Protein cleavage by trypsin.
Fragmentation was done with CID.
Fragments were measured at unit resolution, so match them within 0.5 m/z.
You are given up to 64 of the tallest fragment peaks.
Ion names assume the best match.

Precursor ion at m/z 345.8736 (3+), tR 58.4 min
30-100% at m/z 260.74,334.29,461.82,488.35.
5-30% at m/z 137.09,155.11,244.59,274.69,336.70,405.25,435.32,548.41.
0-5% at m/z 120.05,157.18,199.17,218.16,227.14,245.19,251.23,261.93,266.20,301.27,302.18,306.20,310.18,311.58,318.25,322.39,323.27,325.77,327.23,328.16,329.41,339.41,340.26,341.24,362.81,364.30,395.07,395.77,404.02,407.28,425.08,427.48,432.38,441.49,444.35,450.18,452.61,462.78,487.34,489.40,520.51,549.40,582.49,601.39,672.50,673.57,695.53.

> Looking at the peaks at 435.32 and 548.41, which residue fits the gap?
The gap is 113.09, which matches leucine or isoleucine (L/I), residue mass 113.08.

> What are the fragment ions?
155.11 is y1; 341.24 is y3; 488.35 is y4; 244.59 is y4++; 301.27 is y5++; 672.50 is y6; 336.70 is y6++; 405.25 is y7++; 461.82 is y8++; 364.30 is b3; 435.32 is b4; 548.41 is b5; 274.69 is b5++; 199.17 is a2; 120.05 is imm. F; 489.40 is y4 iso1; 549.40 is b5 iso1; 673.57 is y6 iso1

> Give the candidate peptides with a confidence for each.
LLHAIFGEK[+8.0142] (prob. 99%)